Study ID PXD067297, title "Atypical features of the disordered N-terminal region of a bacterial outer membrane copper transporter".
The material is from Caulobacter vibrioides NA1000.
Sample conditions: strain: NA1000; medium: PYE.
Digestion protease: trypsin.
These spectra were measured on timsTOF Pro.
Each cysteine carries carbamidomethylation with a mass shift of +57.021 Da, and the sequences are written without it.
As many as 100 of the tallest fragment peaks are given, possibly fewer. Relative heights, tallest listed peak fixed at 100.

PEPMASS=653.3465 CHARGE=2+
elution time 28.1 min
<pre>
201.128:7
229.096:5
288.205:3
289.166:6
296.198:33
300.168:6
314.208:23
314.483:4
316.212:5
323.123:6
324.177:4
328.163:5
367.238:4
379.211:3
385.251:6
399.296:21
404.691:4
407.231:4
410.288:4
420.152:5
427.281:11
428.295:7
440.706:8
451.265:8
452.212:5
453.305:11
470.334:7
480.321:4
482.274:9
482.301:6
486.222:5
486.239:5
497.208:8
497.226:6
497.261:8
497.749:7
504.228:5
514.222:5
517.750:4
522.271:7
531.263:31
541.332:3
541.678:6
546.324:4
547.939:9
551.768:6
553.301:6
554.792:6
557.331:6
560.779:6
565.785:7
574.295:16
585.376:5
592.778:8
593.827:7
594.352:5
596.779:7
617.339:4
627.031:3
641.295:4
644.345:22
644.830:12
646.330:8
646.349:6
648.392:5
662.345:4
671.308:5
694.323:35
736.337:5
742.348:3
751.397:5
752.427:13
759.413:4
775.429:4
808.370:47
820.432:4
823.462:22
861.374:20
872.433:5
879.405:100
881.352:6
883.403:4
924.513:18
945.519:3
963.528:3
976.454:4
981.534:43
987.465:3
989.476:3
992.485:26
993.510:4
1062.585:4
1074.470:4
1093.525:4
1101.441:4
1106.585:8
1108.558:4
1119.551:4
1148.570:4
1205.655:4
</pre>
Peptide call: ISLIANYNQNR
Confidence: 0.99
Theoretical neutral mass: 1304.6837 Da; Mass error: -4.0 ppm; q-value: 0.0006; Protein match: TonB-dependent receptor (CCNA_00210, A0A0H3C4Q2); Organism: Caulobacter vibrioides; Peptide ends: one end was not made by the enzyme
Peak identities:
289.17 → y2 +NR
531.26 → y4 +NQ
694.32 → y5 +Y
808.37 → y6 +N
404.69 → y6^2
879.41 → y7 +A
992.49 → y8 +I
553.30 → y9^2 +L
314.21 → b3 +ISL
775.43 → b7
296.20 → b3-H2O
480.32 → b5-H2O
594.35 → b6-H2O
644.35 → precursor-H2O^2
644.83 → precursor-NH3^2